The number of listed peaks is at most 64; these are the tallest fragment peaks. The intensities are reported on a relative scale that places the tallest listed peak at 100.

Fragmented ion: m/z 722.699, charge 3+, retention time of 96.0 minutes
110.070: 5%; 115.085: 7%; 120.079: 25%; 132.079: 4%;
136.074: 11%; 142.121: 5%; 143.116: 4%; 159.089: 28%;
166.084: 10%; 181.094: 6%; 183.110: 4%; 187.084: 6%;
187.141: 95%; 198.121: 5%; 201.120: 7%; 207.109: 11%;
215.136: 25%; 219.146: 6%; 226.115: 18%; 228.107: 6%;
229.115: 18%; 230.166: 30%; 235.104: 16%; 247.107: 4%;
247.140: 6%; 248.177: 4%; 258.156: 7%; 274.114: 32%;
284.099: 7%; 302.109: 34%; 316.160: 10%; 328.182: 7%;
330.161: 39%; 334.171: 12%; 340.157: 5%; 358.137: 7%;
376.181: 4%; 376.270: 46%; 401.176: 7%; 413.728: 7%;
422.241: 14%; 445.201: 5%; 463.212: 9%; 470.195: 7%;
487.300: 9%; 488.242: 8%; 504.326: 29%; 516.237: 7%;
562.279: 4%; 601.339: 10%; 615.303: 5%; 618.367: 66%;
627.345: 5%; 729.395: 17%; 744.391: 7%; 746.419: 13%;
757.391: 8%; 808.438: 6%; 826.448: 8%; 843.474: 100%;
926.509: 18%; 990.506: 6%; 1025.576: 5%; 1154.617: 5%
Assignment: TIDWVSFVEVM(ox)PQNQK(tmt)
ID confidence: 99%
Close rivals: none found
Modified residues: oxidation on M11 and a TMT 6/10/11-plex tag on K16
Explained intensity: 86%
Bond coverage: 10 of 15
Protein: ATP synthase peripheral stalk subunit d, mitochondrial (Atp5pd, Q9DCX2)
Location: 10-25
Protein's organism: Mus musculus
Order not fixed by the main ion series: T1-I2, S6-V10
Ion assignments:
120.079 imm F
159.089 imm W
187.141 a2
198.121 internal PQ-CO
201.120 internal ID-CO
207.109 internal SF-CO
215.136 b2
219.146 internal FV-CO
226.115 internal PQ
229.115 internal ID
230.166 whole tag
235.104 internal SF
247.107 internal VM(ox)
247.140 internal FV
274.114 internal DW-CO
302.109 internal DW
316.160 internal VSF-H2O
328.182 internal VEV
330.161 b3
334.171 internal VSF
340.157 internal PQN
376.181 internal FVE
376.270 y1
401.176 internal DWV
413.728 y5-NH3 2+
422.241 y5 2+
463.212 internal SFVE
487.300 y2-NH3
488.242 a4
504.326 y2
516.237 b4
601.339 y3-NH3
615.303 b5
618.367 y3
729.395 y4-NH3
746.419 y4
826.448 y5-NH3
843.474 y5
926.509 y6-CH4SO
990.506 y6
1025.576 y7-CH4SO
1154.617 y8-CH4SO

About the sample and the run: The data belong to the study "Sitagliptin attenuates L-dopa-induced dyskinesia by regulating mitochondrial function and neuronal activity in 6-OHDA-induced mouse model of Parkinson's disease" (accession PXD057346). The biological source of the sample is Mus musculus. Experimental condition: run type: fraction series; material: striatum; mixed conditions: vehicle + L-dopa and sitagliptin + L-dopa; fraction: fraction 05. Digested with trypsin. Instrument: Orbitrap Exploris 240, HCD.